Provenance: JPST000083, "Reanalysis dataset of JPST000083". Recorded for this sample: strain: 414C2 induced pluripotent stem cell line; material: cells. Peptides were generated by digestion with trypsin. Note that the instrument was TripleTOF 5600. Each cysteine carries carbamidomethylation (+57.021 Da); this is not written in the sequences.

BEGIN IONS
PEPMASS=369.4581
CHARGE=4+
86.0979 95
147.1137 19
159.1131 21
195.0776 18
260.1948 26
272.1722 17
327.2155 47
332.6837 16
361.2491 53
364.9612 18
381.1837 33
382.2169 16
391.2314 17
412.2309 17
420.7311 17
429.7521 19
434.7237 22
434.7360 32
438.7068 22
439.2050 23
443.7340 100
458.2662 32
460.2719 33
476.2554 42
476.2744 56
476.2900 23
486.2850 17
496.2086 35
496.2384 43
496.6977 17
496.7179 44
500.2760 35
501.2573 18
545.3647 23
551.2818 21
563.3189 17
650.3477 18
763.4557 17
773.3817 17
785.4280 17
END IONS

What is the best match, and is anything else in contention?
#1 LKREEETLDTIK (secure, 98%)

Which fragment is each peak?
443.7340 (b7^2) | 86.0979 (immonium L/I) | 476.2744 (y4) | 361.2491 (y3) | 500.2760 (b8^2) | 458.2662 (y4-18) | 260.1948 (y2) | 434.7237 (b7-18^2) | 147.1137 (y1) | 364.9612 (parent-18^4) | 785.4280 (b6)

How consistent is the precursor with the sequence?
Calc. m/z 369.4582, error -0.4 ppm.

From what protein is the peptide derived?
ATP-dependent RNA helicase DDX19A (DDX19A, Q9NUU7), residues 296 to 307 (shared; other genes: 1).